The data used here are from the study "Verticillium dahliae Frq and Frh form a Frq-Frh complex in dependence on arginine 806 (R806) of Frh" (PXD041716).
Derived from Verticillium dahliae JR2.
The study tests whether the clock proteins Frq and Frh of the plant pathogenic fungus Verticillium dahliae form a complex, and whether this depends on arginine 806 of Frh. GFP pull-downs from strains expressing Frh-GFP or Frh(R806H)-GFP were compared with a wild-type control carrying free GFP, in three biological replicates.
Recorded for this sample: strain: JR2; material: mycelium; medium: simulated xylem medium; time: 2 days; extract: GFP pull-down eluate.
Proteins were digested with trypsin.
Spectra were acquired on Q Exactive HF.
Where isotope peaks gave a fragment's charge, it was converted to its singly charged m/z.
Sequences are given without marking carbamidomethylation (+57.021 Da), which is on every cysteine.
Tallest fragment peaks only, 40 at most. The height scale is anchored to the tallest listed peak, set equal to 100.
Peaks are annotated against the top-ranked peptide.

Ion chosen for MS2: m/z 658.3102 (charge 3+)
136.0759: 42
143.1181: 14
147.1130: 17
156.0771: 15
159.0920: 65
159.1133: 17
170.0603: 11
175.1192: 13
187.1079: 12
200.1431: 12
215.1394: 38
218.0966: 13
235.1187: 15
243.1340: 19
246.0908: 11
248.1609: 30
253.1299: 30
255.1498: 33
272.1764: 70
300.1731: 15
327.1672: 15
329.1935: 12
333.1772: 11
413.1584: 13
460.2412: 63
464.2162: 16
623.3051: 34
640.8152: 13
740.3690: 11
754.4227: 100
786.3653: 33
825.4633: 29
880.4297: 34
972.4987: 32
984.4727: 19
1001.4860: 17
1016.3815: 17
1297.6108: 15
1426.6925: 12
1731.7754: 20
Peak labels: 147.1130 (y1), 248.1609 (y2), 460.2412 (y4), 623.3051 (y5), 786.3653 (y6), 1001.4860 (b10), 984.4727 (b10-NH3), 136.0759 (Y immonium), 159.0920 (W immonium)
Hits: {"TGDTKLENAAWYYPDTK": 0.90}
Modified residues: none | Molecular formula: C89H129N21O30 | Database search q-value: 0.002